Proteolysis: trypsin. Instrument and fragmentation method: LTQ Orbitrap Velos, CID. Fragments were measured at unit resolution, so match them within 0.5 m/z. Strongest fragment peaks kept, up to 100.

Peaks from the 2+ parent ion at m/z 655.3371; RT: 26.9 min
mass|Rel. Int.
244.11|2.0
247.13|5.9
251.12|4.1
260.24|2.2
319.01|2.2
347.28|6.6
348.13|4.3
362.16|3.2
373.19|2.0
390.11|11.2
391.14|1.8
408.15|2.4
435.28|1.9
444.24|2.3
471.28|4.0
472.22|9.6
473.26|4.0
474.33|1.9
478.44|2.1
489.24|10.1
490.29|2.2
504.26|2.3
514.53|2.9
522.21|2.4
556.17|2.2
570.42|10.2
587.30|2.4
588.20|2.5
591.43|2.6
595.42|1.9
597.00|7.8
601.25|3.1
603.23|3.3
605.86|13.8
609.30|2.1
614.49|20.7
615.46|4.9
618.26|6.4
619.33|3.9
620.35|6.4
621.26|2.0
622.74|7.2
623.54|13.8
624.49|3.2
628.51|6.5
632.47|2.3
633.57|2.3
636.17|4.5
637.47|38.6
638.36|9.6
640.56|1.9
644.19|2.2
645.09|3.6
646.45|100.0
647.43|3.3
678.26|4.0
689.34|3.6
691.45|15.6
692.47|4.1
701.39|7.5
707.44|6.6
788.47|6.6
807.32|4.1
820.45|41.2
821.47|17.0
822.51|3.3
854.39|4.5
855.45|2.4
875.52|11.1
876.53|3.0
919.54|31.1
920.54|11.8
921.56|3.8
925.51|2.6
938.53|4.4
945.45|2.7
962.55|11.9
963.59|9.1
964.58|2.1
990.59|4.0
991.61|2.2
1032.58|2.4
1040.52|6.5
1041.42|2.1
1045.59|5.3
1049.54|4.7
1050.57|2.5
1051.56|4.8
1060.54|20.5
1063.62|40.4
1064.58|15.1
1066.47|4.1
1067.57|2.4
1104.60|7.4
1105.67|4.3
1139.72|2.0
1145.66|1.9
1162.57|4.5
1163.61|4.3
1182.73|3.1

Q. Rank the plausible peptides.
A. VM[Oxidation]TSSSSPGISLK
Reliability: 99%
Not ruled out: nothing close

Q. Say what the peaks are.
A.
646.45 → precursor-H2O++
1063.62 → y11
614.49 → y6
1064.58 → y11 M+1
605.86 → y12++
962.55 → y10
875.52 → y9
963.59 → y10 M+1
701.39 → y7
347.28 → y3
788.47 → y8
247.13 → b2
1045.59 → y11-H2O
615.46 → y6 M+1
1163.61 → b12
678.26 → b7-H2O
876.53 → y9 M+1
1032.58 → b11-H2O
522.21 → b5
504.26 → b5-H2O
260.24 → y2
609.30 → b6
1145.66 → b12-H2O
435.28 → b4

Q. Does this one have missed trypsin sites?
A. Missed sites: 0.